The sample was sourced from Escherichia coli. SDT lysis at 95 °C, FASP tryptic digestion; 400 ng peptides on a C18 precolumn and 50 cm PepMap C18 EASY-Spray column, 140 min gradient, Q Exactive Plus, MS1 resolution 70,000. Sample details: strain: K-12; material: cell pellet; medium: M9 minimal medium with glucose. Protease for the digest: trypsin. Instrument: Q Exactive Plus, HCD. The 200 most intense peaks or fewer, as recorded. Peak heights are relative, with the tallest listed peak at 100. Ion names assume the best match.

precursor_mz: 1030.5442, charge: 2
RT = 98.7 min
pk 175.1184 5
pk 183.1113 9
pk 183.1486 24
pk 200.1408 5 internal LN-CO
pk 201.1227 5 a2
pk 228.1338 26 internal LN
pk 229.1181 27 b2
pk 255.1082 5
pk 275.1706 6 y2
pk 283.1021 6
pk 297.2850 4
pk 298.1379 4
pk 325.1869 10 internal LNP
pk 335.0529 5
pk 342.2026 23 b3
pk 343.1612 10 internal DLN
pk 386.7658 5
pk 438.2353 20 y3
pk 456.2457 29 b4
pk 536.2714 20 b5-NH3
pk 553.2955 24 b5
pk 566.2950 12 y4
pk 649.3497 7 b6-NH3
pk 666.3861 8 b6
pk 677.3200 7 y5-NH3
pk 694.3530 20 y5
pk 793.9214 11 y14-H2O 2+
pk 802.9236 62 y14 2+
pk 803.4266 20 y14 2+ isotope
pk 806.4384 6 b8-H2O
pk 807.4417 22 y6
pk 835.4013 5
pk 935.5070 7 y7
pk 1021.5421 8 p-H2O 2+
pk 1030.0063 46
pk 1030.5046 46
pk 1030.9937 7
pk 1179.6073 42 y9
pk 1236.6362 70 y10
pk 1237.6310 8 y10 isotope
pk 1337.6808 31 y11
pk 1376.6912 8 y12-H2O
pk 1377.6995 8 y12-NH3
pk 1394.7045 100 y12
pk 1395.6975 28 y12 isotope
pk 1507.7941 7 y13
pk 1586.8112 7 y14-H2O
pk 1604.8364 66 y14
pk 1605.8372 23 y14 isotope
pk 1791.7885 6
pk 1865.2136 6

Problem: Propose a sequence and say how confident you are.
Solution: LDLNPIGTGPFQLQQYQK (confidence 99%)

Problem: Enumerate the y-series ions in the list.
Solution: y2, y3, y4, y5, y6, y7, y9, y10, y11, y12, y13 and y14.

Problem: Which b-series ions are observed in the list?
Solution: b2, b3, b4, b5 and b6.